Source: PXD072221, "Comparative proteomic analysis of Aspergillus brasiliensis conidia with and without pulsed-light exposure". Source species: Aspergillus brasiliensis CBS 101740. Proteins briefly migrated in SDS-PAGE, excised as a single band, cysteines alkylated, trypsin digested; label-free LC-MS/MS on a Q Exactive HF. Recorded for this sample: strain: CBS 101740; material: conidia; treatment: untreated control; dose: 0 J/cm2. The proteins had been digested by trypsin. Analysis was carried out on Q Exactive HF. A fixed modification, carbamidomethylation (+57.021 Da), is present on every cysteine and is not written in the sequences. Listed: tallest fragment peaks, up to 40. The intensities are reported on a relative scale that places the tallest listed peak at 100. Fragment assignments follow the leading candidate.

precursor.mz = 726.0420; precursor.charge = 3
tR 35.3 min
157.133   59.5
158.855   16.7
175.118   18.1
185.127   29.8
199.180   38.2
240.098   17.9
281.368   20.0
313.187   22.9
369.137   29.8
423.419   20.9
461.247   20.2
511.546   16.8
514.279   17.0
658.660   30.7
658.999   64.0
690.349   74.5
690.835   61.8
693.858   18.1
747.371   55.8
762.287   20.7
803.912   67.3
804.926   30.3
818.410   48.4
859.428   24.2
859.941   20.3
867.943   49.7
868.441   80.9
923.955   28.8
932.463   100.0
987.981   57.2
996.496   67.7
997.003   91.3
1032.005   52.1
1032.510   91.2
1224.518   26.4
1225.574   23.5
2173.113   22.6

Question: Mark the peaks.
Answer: 157.13 -> a2 | 175.12 -> y1 | 185.13 -> b2 | 313.19 -> b3 | 461.25 -> y4 | 690.35 -> y6 | 690.84 -> y11++ | 747.37 -> y12++ | 803.91 -> y13++ | 818.41 -> y7 | 859.43 -> y14-NH3++ | 867.94 -> y14++ | 868.44 -> y14++ isotope | 923.96 -> y15-NH3++ | 932.46 -> y15++ | 987.98 -> y16-NH3++ | 996.50 -> y16++ | 997.00 -> y16++ isotope | 1032.01 -> y17++ | 1032.51 -> y17++ isotope

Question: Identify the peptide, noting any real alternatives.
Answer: LAQEQLLRDQYQTQTQGR
Assignment confidence: 0.99
Lower-ranked matches: n/a

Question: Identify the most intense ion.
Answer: Assignment for m/z 932.463: y15++, i.e. the last 15 residues (EQLLRDQYQTQTQGR), charge 2+.